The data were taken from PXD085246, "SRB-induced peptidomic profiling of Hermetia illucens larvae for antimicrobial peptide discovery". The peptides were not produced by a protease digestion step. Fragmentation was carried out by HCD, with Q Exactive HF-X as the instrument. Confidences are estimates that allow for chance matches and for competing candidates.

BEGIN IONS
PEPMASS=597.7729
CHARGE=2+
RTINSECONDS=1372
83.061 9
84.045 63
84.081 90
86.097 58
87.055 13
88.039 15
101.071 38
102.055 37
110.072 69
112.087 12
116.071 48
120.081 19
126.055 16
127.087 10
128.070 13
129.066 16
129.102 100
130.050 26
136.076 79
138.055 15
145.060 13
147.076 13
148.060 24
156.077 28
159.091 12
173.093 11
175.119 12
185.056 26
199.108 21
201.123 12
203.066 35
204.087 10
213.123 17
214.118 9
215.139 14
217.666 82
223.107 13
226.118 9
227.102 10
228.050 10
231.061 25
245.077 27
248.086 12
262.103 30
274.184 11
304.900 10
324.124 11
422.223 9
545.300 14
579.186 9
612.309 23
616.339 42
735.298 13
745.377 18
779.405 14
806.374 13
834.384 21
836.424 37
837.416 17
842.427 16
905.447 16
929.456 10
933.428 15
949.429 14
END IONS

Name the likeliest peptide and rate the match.
DDQGYRVVNE
Estimated confidence: 0.99
Other candidates: n/a

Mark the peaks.
y1 = 148.060, y2 = 262.103, y5 = 616.339, y6 = 779.405, y7 = 836.424, b2 = 231.061, b6 = 735.298, y1-H2O = 130.050, y2-NH3 = 245.077, a1 = 88.039, a2 = 203.066, imm E-H2O = 84.045, imm N = 87.055, imm Q = 101.071, imm E = 102.055, imm R-NH3 = 112.087, imm Y = 136.076